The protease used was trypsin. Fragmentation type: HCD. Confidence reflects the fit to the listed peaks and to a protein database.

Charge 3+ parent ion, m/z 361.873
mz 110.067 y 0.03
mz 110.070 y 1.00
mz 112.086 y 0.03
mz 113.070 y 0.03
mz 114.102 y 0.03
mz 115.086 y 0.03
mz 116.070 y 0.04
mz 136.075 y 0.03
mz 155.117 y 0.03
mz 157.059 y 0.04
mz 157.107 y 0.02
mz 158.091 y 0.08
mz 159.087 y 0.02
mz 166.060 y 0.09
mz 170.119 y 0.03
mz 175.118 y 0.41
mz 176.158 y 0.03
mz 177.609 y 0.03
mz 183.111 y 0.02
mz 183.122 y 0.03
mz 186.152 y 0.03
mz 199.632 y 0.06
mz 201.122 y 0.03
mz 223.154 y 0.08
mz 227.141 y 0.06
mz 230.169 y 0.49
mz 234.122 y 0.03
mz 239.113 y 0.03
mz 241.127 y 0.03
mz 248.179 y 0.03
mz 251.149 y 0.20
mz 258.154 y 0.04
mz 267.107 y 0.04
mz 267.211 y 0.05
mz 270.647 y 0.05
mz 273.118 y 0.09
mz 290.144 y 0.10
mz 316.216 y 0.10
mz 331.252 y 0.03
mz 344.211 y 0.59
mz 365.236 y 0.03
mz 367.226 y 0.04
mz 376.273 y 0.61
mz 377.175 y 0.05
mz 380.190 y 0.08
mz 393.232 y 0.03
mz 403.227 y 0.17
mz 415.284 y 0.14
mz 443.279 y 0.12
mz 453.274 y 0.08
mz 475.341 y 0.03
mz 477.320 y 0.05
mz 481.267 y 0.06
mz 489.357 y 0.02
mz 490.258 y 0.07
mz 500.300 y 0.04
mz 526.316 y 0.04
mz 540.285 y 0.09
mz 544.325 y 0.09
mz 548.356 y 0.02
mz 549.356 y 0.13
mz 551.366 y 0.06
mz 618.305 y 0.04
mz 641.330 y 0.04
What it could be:
#1 [TMT6plex]-NVTHIDR 98%
Mods: a TMT 6/10/11-plex tag on the N-terminus
Explained intensity: 63%
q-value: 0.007
Neutral mass: 1082.597 Da
Order not shown by the fragments: none
Matched peaks:
110.07,Imm-H
112.09,Imm-R-NH3
157.11,y1-H2O+
158.09,y1-NH3+
175.12,y1+
183.11,int(VT-H2O)
201.12,int(VT)
223.15,int(HI-CO)
230.17,tag ion
239.11,int(TH)
251.15,int(HI)
270.65,y4++
273.12,y2-NH3+
290.14,y2+
316.22,a1+
344.21,b1+
403.23,y3+
415.28,a2+
443.28,b2+
526.32,b3-H2O+
540.29,y4+
544.33,b3+
641.33,y5+